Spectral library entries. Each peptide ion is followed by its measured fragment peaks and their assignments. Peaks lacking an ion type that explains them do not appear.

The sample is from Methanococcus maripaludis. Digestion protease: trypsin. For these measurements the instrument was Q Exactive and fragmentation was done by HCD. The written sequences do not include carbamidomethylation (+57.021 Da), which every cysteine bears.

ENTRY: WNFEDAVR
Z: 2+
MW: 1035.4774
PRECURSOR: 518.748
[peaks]
72.082 ... 0.098 <V immonium>
84.045 ... 0.036 <E-H2O immonium>
102.055 ... 0.042 <E immonium>
112.087 ... 0.020 <R-NH3 immonium>
120.081 ... 0.197 <F immonium>
158.093 ... 0.053 <y1-NH3>
159.092 ... 1.000 <W immonium>
175.119 ... 0.335 <y1>
249.124 ... 0.019 <int FE-CO>
257.161 ... 0.046 <y2-NH3>
274.188 ... 0.069 <y2>
277.118 ... 0.018 <int FE>
284.103 ... 0.438 <b2-NH3>
301.130 ... 0.137 <b2>
316.114 ... 0.026 <int EDA>
345.225 ... 0.407 <y3>
392.145 ... 0.027 <int FED>
431.172 ... 0.032 <b3-NH3>
443.226 ... 0.026 <y4-NH3>
460.252 ... 0.369 <y4>
463.182 ... 0.023 <int FEDA>
571.283 ... 0.075 <y5-H2O>
589.295 ... 0.329 <y5>
675.241 ... 0.019 <b5-NH3>
736.363 ... 0.646 <y6>
833.379 ... 0.152 <y7-NH3>
850.406 ... 0.384 <y7>
How sure: confident

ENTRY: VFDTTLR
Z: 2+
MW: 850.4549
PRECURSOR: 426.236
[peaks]
72.082 ... 1.000 <V immonium>
74.061 ... 0.023 <T immonium>
86.097 ... 0.154 <L/I immonium>
88.040 ... 0.015 <D immonium>
112.087 ... 0.018 <R-NH3 immonium>
120.081 ... 0.686 <F immonium>
158.093 ... 0.025 <y1-NH3>
175.119 ... 0.188 <y1>
187.144 ... 0.016 <int TL-CO>
215.139 ... 0.013 <int TL>
217.083 ... 0.010 <int DT>
219.150 ... 0.515 <a2>
235.108 ... 0.019 <int FD-CO>
247.145 ... 0.061 <b2>
263.103 ... 0.025 <int FD>
271.177 ... 0.038 <y2-NH3>
288.204 ... 0.021 <y2>
300.120 ... 0.036 <int DTT-H2O>
318.130 ... 0.014 <int DTT>
362.171 ... 0.010 <b3>
372.225 ... 0.020 <y3-NH3>
389.251 ... 0.049 <y3>
472.289 ... 0.014 <y4-H2O>
473.273 ... 0.013 <y4-NH3>
490.299 ... 0.282 <y4>
587.316 ... 0.040 <y5-H2O>
605.326 ... 0.505 <y5>
752.395 ... 0.136 <y6>
How sure: confident

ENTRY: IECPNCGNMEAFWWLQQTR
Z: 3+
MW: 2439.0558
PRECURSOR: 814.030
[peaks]
175.120 ... 0.270 <y1>
201.088 ... 0.102 <int EA>
212.104 ... 0.073 <int PN>
215.140 ... 0.196 <a2>
243.134 ... 0.247 <b2>
261.091 ... 0.074 <int ME>
276.168 ... 0.162 <y2>
334.156 ... 0.065 <int FW>
372.135 ... 0.087 <int CPN>
373.170 ... 0.057 <int WW>
403.165 ... 0.147 <b3>
404.227 ... 0.218 <y3>
515.258 ... 0.088 <y4-NH3>
532.286 ... 0.532 <y4>
543.199 ... 0.058 <int PNCGN>
614.262 ... 0.056 <b5>
645.369 ... 0.737 <y5>
674.239 ... 0.051 <int PNCGNM>
831.449 ... 1.000 <y6>
945.363 ... 0.123 <b8>
1017.529 ... 0.526 <y7>
1076.396 ... 0.065 <b9>
1164.602 ... 0.232 <y8>
1205.437 ... 0.063 <b10>
1235.632 ... 0.131 <y9>
1276.476 ... 0.087 <b11>
1364.678 ... 0.071 <y10>
1423.545 ... 0.080 <b12>
How sure: confident

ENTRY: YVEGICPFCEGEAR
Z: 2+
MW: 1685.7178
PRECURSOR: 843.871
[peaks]
120.081 ... 0.061 <F immonium>
133.044 ... 0.119 <C(cam) immonium>
136.076 ... 0.563 <Y immonium>
175.119 ... 0.227 <y1>
187.072 ... 0.072 <int EG>
235.145 ... 0.589 <a2>
246.157 ... 0.238 <y2>
263.139 ... 0.268 <b2>
300.156 ... 0.149 <int EGI>
392.184 ... 0.067 <b3>
432.222 ... 0.086 <y4>
449.204 ... 0.142 <b4>
561.265 ... 0.061 <y5>
563.227 ... 0.101 <y9^2>
721.294 ... 0.113 <y6>
868.367 ... 0.061 <y7>
965.420 ... 1.000 <y8>
1108.427 ... 0.073 <y9-NH3>
1125.447 ... 0.718 <y9>
1238.533 ... 0.078 <y10>
1295.552 ... 0.291 <y11>
1406.592 ... 0.065 <y12-H2O>
1424.597 ... 0.204 <y12>
How sure: confident